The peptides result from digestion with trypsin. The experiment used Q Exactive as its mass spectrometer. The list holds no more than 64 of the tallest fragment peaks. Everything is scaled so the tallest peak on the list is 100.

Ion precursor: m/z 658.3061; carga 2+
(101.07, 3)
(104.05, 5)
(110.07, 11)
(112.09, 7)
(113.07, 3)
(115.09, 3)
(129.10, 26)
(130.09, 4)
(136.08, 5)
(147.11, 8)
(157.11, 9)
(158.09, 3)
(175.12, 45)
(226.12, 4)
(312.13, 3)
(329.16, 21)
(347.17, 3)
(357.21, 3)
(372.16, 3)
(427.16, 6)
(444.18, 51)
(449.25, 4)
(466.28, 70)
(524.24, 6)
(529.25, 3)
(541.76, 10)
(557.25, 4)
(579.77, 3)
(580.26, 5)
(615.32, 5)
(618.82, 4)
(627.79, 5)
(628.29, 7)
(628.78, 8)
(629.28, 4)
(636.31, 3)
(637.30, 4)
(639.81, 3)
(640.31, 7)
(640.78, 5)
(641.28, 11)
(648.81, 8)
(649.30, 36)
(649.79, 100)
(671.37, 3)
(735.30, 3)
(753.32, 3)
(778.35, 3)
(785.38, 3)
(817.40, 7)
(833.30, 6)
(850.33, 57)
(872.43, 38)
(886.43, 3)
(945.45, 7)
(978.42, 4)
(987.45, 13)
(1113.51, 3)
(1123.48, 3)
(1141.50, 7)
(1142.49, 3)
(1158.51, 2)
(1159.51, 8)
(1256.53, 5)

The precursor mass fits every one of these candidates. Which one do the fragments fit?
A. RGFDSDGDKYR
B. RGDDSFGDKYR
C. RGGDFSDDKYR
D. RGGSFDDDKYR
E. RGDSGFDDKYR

RGDDSFGDKYR, candidate B. Matches among the b and y ions: 8 for A, 12 for B, 8 for C, 8 for D and 10 for E.

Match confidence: 99%
Marked peaks: 649.79 [p-17(2+)], 466.28 [y3], 850.33 [b8], 444.18 [b4], 175.12 [y1], 872.43 [y7], 649.30 [p-18(2+)], 329.16 [b3], 987.45 [y8], 157.11 [y1-18], 1159.51 [y10], 112.09 [R-17 immonium], 1141.50 [b10], 427.16 [b4-17], 833.30 [b8-17], 136.08 [Y immonium], 580.26 [y10(2+)], 978.42 [b9], 449.25 [y3-17], 1142.49 [y10-17], 158.09 [y1-17], 735.30 [b7], 312.13 [b3-17], 1123.48 [b10-18]